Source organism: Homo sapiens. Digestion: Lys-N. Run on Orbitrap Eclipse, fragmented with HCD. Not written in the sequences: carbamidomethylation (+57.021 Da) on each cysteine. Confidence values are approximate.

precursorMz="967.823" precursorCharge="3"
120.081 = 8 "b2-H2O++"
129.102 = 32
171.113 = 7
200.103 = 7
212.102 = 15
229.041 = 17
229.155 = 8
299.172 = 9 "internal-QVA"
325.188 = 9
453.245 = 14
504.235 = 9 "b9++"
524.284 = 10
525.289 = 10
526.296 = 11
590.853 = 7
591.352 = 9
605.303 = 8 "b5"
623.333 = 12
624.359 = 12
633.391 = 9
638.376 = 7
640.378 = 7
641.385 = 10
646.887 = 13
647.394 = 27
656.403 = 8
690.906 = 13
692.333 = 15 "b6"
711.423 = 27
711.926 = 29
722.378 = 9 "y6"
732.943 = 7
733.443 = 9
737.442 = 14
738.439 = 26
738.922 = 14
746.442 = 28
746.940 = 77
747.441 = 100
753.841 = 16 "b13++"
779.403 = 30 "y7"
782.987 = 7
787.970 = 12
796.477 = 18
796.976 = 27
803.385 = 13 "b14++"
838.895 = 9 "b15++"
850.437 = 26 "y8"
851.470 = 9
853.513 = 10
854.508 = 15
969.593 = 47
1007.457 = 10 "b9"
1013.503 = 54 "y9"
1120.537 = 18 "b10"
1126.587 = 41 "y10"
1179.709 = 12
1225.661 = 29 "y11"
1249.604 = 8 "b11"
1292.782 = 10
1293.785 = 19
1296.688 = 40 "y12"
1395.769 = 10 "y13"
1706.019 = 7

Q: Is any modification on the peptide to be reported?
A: Yes. On the peptide: oxidation on M8.

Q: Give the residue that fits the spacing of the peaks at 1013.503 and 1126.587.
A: They sit 113.084 apart, and that matches leucine or isoleucine (L/I) (residue mass 113.084).

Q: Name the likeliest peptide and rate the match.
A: KQGQYSPM(ox)AIEEQVAVIYAGVRGYLD 99%

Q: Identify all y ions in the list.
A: y6, y7, y8, y9, y10, y11, y12 and y13.